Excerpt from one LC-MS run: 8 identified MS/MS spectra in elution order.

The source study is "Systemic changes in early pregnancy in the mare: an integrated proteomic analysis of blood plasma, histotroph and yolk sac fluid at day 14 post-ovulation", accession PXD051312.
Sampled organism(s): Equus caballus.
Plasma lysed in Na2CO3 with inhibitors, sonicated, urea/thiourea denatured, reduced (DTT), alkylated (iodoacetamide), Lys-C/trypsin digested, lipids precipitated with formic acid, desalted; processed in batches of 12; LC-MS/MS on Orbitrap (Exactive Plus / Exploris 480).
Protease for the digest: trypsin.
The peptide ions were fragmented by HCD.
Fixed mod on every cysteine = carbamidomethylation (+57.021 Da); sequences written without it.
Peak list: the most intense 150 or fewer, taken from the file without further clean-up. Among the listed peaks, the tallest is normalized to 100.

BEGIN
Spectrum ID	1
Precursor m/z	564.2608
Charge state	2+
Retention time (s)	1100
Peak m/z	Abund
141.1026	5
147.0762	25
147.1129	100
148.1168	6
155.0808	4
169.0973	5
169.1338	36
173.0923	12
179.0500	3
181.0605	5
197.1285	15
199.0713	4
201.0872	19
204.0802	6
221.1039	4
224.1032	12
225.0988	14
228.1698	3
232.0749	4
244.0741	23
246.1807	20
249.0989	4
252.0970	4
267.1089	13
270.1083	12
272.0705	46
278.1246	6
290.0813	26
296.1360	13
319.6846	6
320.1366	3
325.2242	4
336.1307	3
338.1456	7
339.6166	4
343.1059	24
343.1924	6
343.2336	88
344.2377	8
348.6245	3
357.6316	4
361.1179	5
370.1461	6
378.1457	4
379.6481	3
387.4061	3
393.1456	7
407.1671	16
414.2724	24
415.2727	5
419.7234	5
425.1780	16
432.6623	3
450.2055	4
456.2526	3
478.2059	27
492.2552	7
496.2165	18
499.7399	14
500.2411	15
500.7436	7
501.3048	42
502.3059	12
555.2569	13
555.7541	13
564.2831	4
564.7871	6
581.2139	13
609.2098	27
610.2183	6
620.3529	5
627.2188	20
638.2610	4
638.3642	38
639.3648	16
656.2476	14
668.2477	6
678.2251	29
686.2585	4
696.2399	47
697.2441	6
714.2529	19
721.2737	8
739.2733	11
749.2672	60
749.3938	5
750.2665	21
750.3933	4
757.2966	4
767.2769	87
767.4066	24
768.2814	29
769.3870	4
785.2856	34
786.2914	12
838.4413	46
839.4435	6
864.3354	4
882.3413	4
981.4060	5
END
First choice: ECAEHSAPVK
Estimated confidence: 99%
Chemical formula: C46H74N14O17S
Intensity explained: 75%
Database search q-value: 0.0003
From protein: Sialin (SLC17A5, A0A3Q2HYW1)
Ions assigned: y1 = 147.11, y2 = 246.18, y3 = 343.23, y4 = 414.27, y5 = 501.30, y6 = 638.36, y6++ = 319.68, y7 = 767.41, y8 = 838.44, y8++ = 419.72, y9++ = 499.74, b2 = 290.08, b3 = 361.12, b5 = 627.22, b6 = 714.25, b6++ = 357.63, b7 = 785.29, b7++ = 393.15, b8 = 882.34, b9 = 981.41, y2-H2O = 228.17, y3-H2O = 325.22, y6-H2O = 620.35, y7-H2O = 749.39, b2-H2O = 272.07, b3-H2O = 343.11, b5-H2O = 609.21, b6-H2O = 696.24, b6-H2O++ = 348.62, b7-H2O = 767.28, b8-H2O = 864.34, b8-H2O++ = 432.66, a6 = 686.26, a7 = 757.30, precursor-H2O++ = 555.26, int. AP-CO = 141.10, int. AP = 169.10, int. PV-CO = 169.13, int. AE-CO = 173.09, int. PV = 197.13, int. AE = 201.09, int. CA-CO = 204.08, int. HS = 225.10, int. CA = 232.07, int. EH-H2O = 249.10, int. EH = 267.11, int. HSA-H2O = 278.12, int. HSA = 296.14, int. AEH-H2O = 320.14, int. AEH = 338.15, int. AEHS = 425.18, y1 M+1 = 148.12, y3 M+1 = 344.24, y4 M+1 = 415.27, y9++ M+1 = 500.24, y9++ M+2 = 500.74, y5 M+1 = 502.31, precursor-H2O++ M+1 = 555.75, b5-H2O M+1 = 610.22, y6 M+1 = 639.36, b6-H2O M+1 = 697.24, y7-H2O M+1 = 750.39, b7-H2O M+1 = 768.28, b7 M+1 = 786.29, y8 M+1 = 839.44

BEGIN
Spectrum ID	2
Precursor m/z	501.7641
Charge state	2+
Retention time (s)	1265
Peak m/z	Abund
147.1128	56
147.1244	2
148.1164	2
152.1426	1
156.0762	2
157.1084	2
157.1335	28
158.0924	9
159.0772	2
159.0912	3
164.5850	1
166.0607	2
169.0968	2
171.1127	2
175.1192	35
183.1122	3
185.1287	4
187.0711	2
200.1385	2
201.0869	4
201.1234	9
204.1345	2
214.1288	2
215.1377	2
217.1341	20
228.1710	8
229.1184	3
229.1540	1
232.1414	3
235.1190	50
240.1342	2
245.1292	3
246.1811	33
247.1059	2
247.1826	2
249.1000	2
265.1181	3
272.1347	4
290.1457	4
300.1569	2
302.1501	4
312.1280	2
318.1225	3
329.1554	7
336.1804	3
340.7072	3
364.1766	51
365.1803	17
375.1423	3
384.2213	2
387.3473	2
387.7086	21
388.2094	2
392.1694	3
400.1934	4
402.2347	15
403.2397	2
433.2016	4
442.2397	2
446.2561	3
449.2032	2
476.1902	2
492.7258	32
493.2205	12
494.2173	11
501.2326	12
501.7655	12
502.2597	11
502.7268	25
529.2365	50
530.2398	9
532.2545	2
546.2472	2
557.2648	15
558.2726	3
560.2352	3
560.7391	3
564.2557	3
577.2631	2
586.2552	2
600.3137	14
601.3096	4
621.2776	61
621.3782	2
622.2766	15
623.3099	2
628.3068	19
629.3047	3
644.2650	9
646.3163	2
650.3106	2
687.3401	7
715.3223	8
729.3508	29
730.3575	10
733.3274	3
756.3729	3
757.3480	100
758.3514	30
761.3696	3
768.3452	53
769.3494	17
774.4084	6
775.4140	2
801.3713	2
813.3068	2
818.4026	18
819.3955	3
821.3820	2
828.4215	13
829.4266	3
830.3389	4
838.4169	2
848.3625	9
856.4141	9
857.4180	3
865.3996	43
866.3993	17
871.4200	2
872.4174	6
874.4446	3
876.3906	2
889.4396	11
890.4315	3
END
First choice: LDGRDAEVK
Estimated confidence: 99%
Chemical formula: C41H71N13O16
Intensity explained: 36%
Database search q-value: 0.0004
From protein: B-cell receptor-associated protein (BCAP31, A0A3Q2HD05)
Ions assigned: y1 = 147.11, y2 = 246.18, y4 = 446.26, y7 = 774.41, y7++ = 387.71, y8 = 889.44, b2 = 229.12, b4 = 442.24, b5 = 557.26, b6 = 628.31, b7 = 757.35, b8 = 856.41, y2-H2O = 228.17, y2-NH3 = 229.15, y8-H2O = 871.42, y8-NH3 = 872.42, a2 = 201.12, a6 = 600.31, a7 = 729.35, a8 = 828.42, precursor++ = 501.77, int. AEV = 300.16, int. DGR = 329.16, int. GRDA = 400.19, y1 M+1 = 148.12, y2 M+1 = 247.18, y7++ M+1 = 388.21, b5 M+1 = 558.27, b6 M+1 = 629.30, a7 M+1 = 730.36, b7 M+1 = 758.35, y7 M+1 = 775.41, a8 M+1 = 829.43, b8 M+1 = 857.42

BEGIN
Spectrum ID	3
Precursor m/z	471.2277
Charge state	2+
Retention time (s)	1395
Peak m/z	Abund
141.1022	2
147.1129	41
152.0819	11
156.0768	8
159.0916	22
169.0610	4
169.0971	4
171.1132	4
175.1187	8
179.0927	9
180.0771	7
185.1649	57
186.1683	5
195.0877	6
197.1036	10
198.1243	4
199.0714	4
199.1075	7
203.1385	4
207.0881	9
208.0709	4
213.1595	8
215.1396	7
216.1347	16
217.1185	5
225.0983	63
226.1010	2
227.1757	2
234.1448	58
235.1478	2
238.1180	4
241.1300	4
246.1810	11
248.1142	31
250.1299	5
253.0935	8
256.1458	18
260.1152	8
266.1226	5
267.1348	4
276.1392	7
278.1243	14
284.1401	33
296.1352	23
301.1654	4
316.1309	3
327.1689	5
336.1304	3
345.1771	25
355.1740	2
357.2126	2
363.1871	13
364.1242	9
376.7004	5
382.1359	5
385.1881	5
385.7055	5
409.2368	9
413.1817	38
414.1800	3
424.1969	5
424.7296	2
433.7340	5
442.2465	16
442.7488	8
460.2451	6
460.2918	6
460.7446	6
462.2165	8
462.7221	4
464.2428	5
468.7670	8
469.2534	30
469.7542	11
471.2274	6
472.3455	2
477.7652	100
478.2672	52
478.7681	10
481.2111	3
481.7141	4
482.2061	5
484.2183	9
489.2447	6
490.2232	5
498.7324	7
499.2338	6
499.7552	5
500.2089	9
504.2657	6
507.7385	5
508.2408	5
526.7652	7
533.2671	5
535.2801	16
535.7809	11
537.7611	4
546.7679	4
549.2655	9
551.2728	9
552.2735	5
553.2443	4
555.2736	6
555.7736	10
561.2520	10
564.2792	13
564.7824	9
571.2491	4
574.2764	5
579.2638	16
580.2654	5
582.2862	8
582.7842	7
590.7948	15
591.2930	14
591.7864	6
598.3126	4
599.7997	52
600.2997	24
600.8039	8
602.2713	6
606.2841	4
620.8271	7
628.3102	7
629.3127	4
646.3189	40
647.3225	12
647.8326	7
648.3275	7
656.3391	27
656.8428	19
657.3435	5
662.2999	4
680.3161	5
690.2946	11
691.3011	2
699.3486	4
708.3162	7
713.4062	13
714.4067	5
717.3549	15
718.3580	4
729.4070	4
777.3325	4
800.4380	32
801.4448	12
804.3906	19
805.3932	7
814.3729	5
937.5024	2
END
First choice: HSAPWESK
Estimated confidence: 99%
Chemical formula: C42H60N12O13
Intensity explained: 34%
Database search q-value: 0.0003
Ions assigned: y1 = 147.11, y2 = 234.14, y3 = 363.19, y4 = 549.27, y5 = 646.32, y6 = 717.35, y7 = 804.39, b2 = 225.10, b3 = 296.14, b5 = 579.26, b6 = 708.32, y2-H2O = 216.13, y2-NH3 = 217.12, y3-H2O = 345.18, y5-H2O = 628.31, y6-H2O = 699.35, b2-H2O = 207.09, b3-H2O = 278.12, b5-H2O = 561.25, b6-H2O = 690.29, b7-H2O = 777.33, a2 = 197.10, a5 = 551.27, a6 = 680.32, precursor++ = 471.23, int. APW = 355.17, int. PWE = 413.18, int. APWE = 484.22, immonium W = 159.09, b2 M+1 = 226.10, y2 M+1 = 235.15, a5 M+1 = 552.27, b5 M+1 = 580.27, y5-H2O M+1 = 629.31, y5 M+1 = 647.32, y5 M+2 = 648.33, b6-H2O M+1 = 691.30, y6 M+1 = 718.36, y7 M+1 = 805.39

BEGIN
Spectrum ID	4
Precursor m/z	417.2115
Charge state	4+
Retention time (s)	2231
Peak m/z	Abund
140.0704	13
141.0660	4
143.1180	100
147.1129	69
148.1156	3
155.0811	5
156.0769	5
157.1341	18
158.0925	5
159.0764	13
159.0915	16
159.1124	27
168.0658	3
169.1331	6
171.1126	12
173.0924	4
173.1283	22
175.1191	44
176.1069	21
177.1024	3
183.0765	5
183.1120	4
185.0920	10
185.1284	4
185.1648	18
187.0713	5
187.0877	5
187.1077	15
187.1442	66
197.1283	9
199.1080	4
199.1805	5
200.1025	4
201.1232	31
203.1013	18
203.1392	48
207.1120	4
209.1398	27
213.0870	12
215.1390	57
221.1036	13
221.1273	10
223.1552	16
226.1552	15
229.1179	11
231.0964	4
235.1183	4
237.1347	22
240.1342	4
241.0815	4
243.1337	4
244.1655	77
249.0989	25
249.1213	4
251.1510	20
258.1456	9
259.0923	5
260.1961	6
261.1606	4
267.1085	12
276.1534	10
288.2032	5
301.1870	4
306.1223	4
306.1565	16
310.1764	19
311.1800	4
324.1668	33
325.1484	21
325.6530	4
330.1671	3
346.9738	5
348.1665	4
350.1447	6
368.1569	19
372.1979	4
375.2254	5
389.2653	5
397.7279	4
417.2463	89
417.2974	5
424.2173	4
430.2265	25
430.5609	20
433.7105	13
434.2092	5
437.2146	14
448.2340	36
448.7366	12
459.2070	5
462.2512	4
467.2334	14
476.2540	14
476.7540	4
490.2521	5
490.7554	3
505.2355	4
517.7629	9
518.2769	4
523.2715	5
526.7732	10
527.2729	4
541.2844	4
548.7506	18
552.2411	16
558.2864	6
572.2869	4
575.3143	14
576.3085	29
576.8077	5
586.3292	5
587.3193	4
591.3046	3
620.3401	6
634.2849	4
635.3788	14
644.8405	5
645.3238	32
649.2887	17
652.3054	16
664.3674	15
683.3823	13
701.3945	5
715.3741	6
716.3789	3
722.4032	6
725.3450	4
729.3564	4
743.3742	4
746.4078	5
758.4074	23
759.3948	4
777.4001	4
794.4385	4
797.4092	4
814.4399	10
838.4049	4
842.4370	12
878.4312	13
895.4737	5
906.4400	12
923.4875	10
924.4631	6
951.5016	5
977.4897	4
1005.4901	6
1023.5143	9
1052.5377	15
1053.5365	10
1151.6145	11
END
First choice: FTEHVEEGRASLYK
Estimated confidence: 90%
Chemical formula: C74H112N20O24
Intensity explained: 14%
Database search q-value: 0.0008
From protein: Dimethylaniline monooxygenase [N-oxide-forming] (FMO1, A0A3Q2H2F7)
Ions assigned: y1 = 147.11, y2 = 310.18, y7++ = 397.73, y8 = 923.49, y8++ = 462.25, y9 = 1052.54, y9++ = 526.77, y10 = 1151.61, y10++ = 576.31, y11++ = 644.84, y11+++ = 430.23, b2 = 249.12, y9-H2O++ = 517.76, a2 = 221.13, y1 M+1 = 148.12, y2 M+1 = 311.18, y11+++ M+1 = 430.56, y9++ M+1 = 527.27, y10++ M+1 = 576.81, y9 M+1 = 1053.54

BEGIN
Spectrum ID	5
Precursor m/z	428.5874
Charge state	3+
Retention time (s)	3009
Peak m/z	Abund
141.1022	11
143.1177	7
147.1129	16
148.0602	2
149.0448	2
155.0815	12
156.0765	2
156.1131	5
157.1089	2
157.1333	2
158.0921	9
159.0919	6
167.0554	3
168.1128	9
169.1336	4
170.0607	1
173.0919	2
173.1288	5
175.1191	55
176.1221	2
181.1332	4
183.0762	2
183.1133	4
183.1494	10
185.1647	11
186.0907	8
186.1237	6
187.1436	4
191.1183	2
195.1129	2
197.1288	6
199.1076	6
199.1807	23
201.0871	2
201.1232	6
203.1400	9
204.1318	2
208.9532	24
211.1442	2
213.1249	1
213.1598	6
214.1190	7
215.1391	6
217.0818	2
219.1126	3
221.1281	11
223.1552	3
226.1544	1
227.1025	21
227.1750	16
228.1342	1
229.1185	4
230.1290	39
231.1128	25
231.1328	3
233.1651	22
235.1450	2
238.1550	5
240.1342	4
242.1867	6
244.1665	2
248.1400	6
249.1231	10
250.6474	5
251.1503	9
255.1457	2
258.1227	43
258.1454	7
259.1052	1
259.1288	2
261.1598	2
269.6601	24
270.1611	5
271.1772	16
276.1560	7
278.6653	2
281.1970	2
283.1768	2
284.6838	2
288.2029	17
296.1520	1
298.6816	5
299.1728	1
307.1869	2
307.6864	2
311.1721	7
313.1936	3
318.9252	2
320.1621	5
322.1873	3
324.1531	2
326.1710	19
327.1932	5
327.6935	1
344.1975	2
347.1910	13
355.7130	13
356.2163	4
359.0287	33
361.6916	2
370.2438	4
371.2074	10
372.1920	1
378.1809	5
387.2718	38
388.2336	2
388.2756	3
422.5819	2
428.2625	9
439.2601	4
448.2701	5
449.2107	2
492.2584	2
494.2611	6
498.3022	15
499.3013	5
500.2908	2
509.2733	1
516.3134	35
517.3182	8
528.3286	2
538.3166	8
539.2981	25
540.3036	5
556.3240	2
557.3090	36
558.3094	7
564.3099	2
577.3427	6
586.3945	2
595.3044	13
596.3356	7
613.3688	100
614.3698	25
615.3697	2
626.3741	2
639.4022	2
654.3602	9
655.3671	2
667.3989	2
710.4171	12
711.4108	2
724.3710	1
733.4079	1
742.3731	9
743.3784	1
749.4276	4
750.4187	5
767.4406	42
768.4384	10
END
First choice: QFIKGPPEVIR
Estimated confidence: 99%
Chemical formula: C60H98N16O15
Intensity explained: 55%
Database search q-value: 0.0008
Ions assigned: y1 = 175.12, y2 = 288.20, y3 = 387.27, y4 = 516.31, y5 = 613.37, y5++ = 307.19, y6 = 710.42, y6++ = 355.71, y7 = 767.44, y8++ = 448.27, y1-H2O = 157.11, y1-NH3 = 158.09, y2-NH3 = 271.18, y3-NH3 = 370.24, y4-H2O = 498.30, y5-NH3 = 596.34, y7-H2O = 749.43, b2-H2O = 258.12, b2-NH3 = 259.11, b3-H2O = 371.21, b3-NH3 = 372.19, b4-NH3 = 500.29, b4-NH3++ = 250.65, b5-H2O = 556.32, b5-NH3 = 557.31, b5-H2O++ = 278.67, b6-NH3 = 654.36, b6-H2O++ = 327.19, a2 = 248.14, precursor-H2O+++ = 422.58, int. GP = 155.08, int. VI-CO = 185.16, int. KG = 186.12, int. PP = 195.11, int. PE-CO = 199.11, int. EV-CO = 201.12, int. VI = 213.16, int. PE = 227.10, int. EV = 229.12, int. FI-CO = 233.17, int. IK = 242.19, int. FI = 261.16, int. KGP = 283.18, int. PPE = 324.15, int. PEV = 326.17, y1 M+1 = 176.12, b2-H2O M+1 = 259.13, y5++ M+1 = 307.69, b6-H2O++ M+1 = 327.69, y6++ M+1 = 356.22, y3 M+1 = 388.28, y4-H2O M+1 = 499.30, y4 M+1 = 517.32, b5-NH3 M+1 = 558.31, y5 M+1 = 614.37, y5 M+2 = 615.37, b6-NH3 M+1 = 655.37, y7 M+1 = 768.44

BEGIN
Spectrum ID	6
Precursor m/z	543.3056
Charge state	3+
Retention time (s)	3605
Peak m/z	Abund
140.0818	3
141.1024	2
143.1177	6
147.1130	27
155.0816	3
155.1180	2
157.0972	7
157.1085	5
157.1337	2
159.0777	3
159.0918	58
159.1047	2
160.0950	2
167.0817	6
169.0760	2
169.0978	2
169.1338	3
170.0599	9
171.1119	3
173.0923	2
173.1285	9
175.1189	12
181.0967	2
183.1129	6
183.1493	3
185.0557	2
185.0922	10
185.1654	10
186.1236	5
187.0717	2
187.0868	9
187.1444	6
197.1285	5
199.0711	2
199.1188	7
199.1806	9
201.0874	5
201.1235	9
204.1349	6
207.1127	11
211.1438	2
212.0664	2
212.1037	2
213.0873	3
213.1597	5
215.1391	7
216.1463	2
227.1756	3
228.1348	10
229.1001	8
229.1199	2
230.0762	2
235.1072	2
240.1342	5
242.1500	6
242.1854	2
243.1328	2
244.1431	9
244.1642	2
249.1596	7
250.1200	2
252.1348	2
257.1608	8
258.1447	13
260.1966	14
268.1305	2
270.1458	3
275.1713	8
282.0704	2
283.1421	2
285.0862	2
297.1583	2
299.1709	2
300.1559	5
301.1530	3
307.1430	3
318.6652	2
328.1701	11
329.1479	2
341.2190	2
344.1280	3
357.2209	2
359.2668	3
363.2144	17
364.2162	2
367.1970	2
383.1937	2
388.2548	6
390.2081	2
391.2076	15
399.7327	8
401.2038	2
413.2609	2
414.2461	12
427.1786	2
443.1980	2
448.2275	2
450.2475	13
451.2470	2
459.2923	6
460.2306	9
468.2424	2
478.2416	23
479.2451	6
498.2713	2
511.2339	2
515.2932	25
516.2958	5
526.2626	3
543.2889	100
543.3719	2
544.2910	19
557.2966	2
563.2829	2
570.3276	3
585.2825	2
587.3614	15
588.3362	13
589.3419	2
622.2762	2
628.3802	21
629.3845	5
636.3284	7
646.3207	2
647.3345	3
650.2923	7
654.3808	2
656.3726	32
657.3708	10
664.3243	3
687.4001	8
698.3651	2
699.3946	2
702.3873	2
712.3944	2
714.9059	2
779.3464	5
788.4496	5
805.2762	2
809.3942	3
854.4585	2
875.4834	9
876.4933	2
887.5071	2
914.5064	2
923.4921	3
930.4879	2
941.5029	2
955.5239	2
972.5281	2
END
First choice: RSLGELPSTVEALQK
Estimated confidence: 99%
Chemical formula: C70H122N20O24
Intensity explained: 23%
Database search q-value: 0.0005
From protein: Cytoskeleton associated protein 4 (CKAP4, F6VUR4)
Ions assigned: y1 = 147.11, y2 = 275.17, y3 = 388.25, y4 = 459.29, y5 = 588.34, y6 = 687.40, y7 = 788.45, y8 = 875.48, y9 = 972.53, b2 = 244.14, b3 = 357.22, b4 = 414.25, b6 = 656.37, b9 = 941.50, y2-H2O = 257.16, y2-NH3 = 258.14, y5-H2O = 570.33, b5-NH3 = 526.26, b9-H2O = 923.49, a2 = 216.15, a6 = 628.38, int. LGE = 300.16, int. TVEA = 401.20, y5 M+1 = 589.34, a6 M+1 = 629.38, b6 M+1 = 657.37, y8 M+1 = 876.49

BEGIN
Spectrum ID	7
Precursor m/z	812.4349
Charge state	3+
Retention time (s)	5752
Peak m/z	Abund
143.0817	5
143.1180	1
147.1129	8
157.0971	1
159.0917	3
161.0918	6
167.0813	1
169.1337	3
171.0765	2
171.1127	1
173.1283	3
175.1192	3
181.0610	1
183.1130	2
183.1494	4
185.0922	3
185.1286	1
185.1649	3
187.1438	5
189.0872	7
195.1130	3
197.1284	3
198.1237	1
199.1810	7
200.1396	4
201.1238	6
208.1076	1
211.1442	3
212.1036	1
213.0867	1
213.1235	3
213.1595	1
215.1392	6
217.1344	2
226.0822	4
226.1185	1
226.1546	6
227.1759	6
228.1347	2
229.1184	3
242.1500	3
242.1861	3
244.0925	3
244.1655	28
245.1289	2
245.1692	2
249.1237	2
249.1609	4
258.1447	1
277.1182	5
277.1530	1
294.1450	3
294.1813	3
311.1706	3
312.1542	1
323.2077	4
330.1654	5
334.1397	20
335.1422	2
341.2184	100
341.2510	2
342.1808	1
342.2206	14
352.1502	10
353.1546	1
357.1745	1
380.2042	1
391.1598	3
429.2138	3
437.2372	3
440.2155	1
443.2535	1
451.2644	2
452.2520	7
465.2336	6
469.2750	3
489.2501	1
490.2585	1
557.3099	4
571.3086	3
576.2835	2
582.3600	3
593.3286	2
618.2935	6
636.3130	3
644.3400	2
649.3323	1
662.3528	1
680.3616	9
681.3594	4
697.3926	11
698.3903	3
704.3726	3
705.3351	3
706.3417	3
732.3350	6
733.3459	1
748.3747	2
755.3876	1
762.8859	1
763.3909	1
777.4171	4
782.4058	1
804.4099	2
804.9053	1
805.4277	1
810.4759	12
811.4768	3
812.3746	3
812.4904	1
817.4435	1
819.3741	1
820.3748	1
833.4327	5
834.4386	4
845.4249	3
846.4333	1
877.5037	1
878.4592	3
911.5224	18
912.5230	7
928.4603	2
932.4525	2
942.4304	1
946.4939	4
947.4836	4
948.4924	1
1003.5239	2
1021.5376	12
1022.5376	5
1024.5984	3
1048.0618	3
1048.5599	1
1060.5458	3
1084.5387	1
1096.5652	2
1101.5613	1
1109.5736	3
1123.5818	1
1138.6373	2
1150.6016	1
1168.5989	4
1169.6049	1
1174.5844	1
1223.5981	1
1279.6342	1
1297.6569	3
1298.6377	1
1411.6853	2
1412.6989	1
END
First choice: STYIKSPPFFENLTLDLQPPK
Estimated confidence: 99%
Chemical formula: C115H175N25O33
Intensity explained: 76%
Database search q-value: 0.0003
From protein: Cytoplasmic aconitate hydratase (ACO1, A0A9L0STE1)
Ions assigned: y1 = 147.11, y2 = 244.17, y3 = 341.22, y3++ = 171.11, y4 = 469.28, y5 = 582.36, y6 = 697.39, y7 = 810.48, y8 = 911.52, y9 = 1024.60, y10 = 1138.64, y15++ = 878.46, b2 = 189.09, b3 = 352.15, b4 = 465.23, b5 = 593.33, b6 = 680.36, b7 = 777.42, b9 = 1021.54, b10 = 1168.60, b11 = 1297.66, b11++ = 649.33, b12 = 1411.69, b13++ = 762.89, b19++ = 1096.57, y2-H2O = 226.15, y3-H2O = 323.21, y4-H2O = 451.26, y4-NH3 = 452.25, b2-H2O = 171.08, b3-H2O = 334.14, b6-H2O = 662.35, b7-H2O++ = 380.20, b9-H2O = 1003.52, b10-H2O = 1150.60, b10-NH3++ = 576.28, b11-H2O = 1279.63, b14-H2O++ = 804.41, a2 = 161.09, a4 = 437.24, int. SP-CO = 157.10, int. SP-H2O = 167.08, int. SP = 185.09, int. LT-CO = 187.14, int. PP = 195.11, int. LT-H2O = 197.13, int. QP-CO = 198.12, int. NL-CO = 200.14, int. LD-CO = 201.12, int. LT = 215.14, int. PF-CO = 217.13, int. EN-H2O = 226.08, int. QP = 226.12, int. NL = 228.13, int. LD = 229.12, int. LQ = 242.15, int. IK = 242.19, int. EN = 244.09, int. PF = 245.13, int. FE-CO = 249.12, int. YI-CO = 249.16, int. FE = 277.12, int. YI = 277.15, int. TLD-H2O = 312.15, int. TLD = 330.17, int. PPF = 342.18, int. ENL = 357.17, int. FEN = 391.16, int. SPPF = 429.21, int. LTLD = 443.25, int. PPFF = 489.25, int. PPFFE = 618.29, int. PPFFEN = 732.34, y2 M+1 = 245.17, b3-H2O M+1 = 335.14, y3 M+1 = 342.22, b3 M+1 = 353.15, b6 M+1 = 681.36, y6 M+1 = 698.39, b13++ M+1 = 763.39, b14-H2O++ M+1 = 804.91, y7 M+1 = 811.48, y8 M+1 = 912.52, b9 M+1 = 1022.54, b10 M+1 = 1169.60, b12 M+1 = 1412.70

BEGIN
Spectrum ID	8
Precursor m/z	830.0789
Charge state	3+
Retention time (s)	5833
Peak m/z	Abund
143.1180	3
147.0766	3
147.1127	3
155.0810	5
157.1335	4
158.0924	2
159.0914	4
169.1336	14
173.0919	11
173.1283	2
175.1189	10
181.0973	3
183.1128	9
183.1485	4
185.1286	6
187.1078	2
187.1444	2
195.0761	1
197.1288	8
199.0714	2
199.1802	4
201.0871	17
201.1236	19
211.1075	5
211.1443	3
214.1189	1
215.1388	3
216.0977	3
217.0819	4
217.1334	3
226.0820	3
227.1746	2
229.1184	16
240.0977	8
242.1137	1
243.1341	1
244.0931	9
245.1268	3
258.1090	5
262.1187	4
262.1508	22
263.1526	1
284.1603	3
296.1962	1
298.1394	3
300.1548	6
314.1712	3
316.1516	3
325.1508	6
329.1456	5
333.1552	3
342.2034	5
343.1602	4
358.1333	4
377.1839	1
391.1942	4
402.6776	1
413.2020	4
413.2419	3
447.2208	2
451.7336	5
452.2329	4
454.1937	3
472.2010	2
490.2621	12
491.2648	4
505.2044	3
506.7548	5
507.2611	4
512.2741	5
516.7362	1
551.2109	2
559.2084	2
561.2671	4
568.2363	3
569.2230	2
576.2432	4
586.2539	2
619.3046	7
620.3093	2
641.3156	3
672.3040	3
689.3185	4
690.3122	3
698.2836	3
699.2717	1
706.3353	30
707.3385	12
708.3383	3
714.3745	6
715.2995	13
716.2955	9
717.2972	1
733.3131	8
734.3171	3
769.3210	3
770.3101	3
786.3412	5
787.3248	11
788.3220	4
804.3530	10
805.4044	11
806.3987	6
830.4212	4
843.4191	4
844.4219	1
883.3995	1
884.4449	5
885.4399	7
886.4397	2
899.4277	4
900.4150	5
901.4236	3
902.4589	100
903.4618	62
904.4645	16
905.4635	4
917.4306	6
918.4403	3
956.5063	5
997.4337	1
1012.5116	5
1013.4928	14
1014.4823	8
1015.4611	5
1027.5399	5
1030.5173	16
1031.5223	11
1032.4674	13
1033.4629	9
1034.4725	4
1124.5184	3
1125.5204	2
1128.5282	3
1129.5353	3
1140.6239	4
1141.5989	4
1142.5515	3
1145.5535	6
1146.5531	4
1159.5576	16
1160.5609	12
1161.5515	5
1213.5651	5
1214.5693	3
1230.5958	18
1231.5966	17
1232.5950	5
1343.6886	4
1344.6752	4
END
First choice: EVNENFAIDLIAEQPVSEVESR
Estimated confidence: 99%
Chemical formula: C107H170N28O40
Intensity explained: 82%
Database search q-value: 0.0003
From protein: NADH dehydrogenase [ubiquinone] iron-sulfur protein 6, mitochondrial (NDUFS6, F6XVS1)
Ions assigned: y1 = 175.12, y2 = 262.15, y3 = 391.19, y4 = 490.26, y5 = 619.30, y6 = 706.34, y7 = 805.40, y8 = 902.46, y8++ = 451.73, y9 = 1030.52, y10 = 1159.56, y11 = 1230.60, y12 = 1343.69, b2 = 229.12, b3 = 343.16, b4 = 472.20, b6 = 733.31, b7 = 804.35, b8 = 917.43, b9 = 1032.47, b10 = 1145.55, y1-NH3 = 158.09, y2-NH3 = 245.13, y8-H2O = 884.44, y8-NH3 = 885.44, y9-H2O = 1012.51, y9-NH3 = 1013.49, y9-H2O++ = 506.75, y11-NH3 = 1213.57, b2-H2O = 211.11, b3-H2O = 325.15, b4-H2O = 454.19, b5-H2O = 568.24, b5-NH3 = 569.22, b6-H2O = 715.30, b7-H2O = 786.34, b7-NH3 = 787.32, b8-H2O = 899.43, b8-NH3 = 900.42, b10-NH3 = 1128.53, a2 = 201.12, int. AI-CO = 157.13, int. PV-CO = 169.13, int. AE-CO = 173.09, int. AI = 185.13, int. VS = 187.11, int. PV = 197.13, int. SE-H2O = 199.07, int. LI-CO = 199.18, int. AE = 201.09, int. VN = 214.12, int. NE-CO = 216.10, int. SE = 217.08, int. NE-H2O = 226.08, int. LI = 227.17, int. EQ-H2O = 240.10, int. NE = 244.09, int. EQ = 258.11, int. NF = 262.12, int. PVS = 284.16, int. VSE-H2O = 298.14, int. AID = 300.15, int. IAE = 314.17, int. VSE = 316.15, int. AEQ = 329.15, int. NFA = 333.16, int. IDL = 342.20, int. NEN = 358.13, int. PVSE = 413.20, int. AIDL = 413.24, int. FAID = 447.22, int. NENF = 505.20, int. PVSEV = 512.27, int. PVSEVE = 641.32, y2 M+1 = 263.15, y8++ M+1 = 452.23, y4 M+1 = 491.26, y9-H2O++ M+1 = 507.26, y5 M+1 = 620.31, y6 M+1 = 707.34, y6 M+2 = 708.34, b6 M+1 = 734.32, b7-NH3 M+1 = 788.32, y8-NH3 M+1 = 886.44, b8-NH3 M+1 = 901.42, y8 M+1 = 903.46, y8 M+2 = 904.46, y8 M+3 = 905.46, b8 M+1 = 918.44, y9 M+1 = 1031.52, b9 M+1 = 1033.46, b9 M+2 = 1034.47, b10-NH3 M+1 = 1129.54, b10 M+1 = 1146.55, y10 M+1 = 1160.56, y11-NH3 M+1 = 1214.57, y11 M+1 = 1231.60, y11 M+2 = 1232.60